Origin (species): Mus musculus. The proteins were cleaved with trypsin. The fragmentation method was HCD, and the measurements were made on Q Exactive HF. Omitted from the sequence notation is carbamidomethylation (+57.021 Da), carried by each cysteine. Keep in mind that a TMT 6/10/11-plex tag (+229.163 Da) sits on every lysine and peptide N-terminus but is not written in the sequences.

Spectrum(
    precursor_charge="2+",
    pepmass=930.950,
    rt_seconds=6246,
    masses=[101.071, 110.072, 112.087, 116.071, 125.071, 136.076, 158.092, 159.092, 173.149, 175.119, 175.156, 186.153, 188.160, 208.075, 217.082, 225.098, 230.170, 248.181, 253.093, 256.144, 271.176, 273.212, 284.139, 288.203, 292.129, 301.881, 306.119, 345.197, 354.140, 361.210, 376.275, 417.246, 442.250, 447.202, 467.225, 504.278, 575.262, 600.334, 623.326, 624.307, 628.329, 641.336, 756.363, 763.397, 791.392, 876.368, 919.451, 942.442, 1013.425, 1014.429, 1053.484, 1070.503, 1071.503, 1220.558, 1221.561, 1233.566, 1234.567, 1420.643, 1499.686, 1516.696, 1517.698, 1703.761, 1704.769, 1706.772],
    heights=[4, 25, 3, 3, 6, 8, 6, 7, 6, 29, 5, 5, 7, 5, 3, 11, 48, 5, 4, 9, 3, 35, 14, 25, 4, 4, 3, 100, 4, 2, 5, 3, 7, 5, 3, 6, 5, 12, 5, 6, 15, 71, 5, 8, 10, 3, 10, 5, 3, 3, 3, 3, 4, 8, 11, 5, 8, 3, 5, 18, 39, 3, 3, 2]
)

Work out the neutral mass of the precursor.
Using (m/z − 1.00728) × 2, the mass is 1859.885 Da.

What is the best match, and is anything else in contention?
DPWYQWDHSELR (prob. 0.99)

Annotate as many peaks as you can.
175.119: y1
288.203: y2
417.246: y3
504.278: y4
641.336: y5
756.363: y6
942.442: y7
1070.503: y8
1233.566: y9
1516.696: y11
345.197: b1
442.250: b2
628.329: b3
791.392: b4
919.451: b5
1220.558: b7
158.092: y1-NH3
271.176: y2-NH3
623.326: y5-H2O
624.307: y5-NH3
1053.484: y8-NH3
600.334: a3
763.397: a4
217.082: int SE
225.098: int HS
253.093: int DH
256.144: int PW-CO
284.139: int PW
292.129: int YQ
354.140: int HSE
447.202: int PWY
467.225: int HSEL
575.262: int PWYQ
876.368: int PWYQWD
101.071: immonium Q
110.072: immonium H
112.087: immonium R-NH3
136.076: immonium Y
159.092: immonium W
230.170: tag ion
1071.503: y8 isotope
1221.561: b7 isotope

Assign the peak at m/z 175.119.
m/z 175.119 represents y1, namely the last residue (R), charge 1+.

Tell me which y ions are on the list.
y1, y2, y3, y4, y5, y6, y7, y8, y9 and y11.

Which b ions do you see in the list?
b1, b2, b3, b4, b5 and b7.